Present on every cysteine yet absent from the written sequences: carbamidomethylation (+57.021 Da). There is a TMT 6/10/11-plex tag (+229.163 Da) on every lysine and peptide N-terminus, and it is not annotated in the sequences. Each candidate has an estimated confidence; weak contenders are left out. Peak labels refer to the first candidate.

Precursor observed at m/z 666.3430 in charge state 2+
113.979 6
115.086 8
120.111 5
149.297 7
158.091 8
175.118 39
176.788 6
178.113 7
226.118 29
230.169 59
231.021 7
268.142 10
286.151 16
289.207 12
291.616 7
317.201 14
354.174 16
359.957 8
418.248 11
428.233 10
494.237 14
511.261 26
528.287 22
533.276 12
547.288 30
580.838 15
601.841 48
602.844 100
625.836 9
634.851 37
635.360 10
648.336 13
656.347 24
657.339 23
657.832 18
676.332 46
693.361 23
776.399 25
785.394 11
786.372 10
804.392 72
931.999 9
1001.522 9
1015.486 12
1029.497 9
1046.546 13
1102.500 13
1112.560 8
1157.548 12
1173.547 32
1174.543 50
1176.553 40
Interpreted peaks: {"y1-NH3": 158.091, "y1": 175.118, "whole tag": 230.169, "y2-NH3": 286.151, "a1": 289.207, "b1": 317.201, "internal-QPQ": 354.174, "b2": 418.248, "y4-NH3": 511.261, "y4": 528.287, "b3": 547.288, "a4": 648.336, "y5": 656.347, "parent-H2O++": 657.339, "parent-NH3++": 657.832, "b4": 676.332, "a5": 776.399, "y6": 785.394, "b5-H2O": 786.372, "b5": 804.392, "y8": 1015.486, "b7": 1029.497, "b8": 1157.548}
Sequence: STEEQPQQR (0.99)
Chemical formula: C51[13C]4H91N16[15N]O21; Theoretical neutral mass: 1330.6680 Da; Precursor error: +2.6 ppm; Intensity explained: 49%; Bonds covered: 7 of 8; Source protein: m-AAA protease-interacting protein 1, mitochondrial (Maip1, Q8BHE8); Residues: 97-105; Species: Mus musculus

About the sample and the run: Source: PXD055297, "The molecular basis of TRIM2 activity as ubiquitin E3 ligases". Species in the dataset: Homo sapiens and Mus musculus. Conditions of this sample: method: TMT isobaric labelling, high pH reversed-phase fractionation, nanoLC-MS/MS DDA; fraction: fraction 11. For digestion, trypsin was used. Spectra were acquired by HCD fragmentation.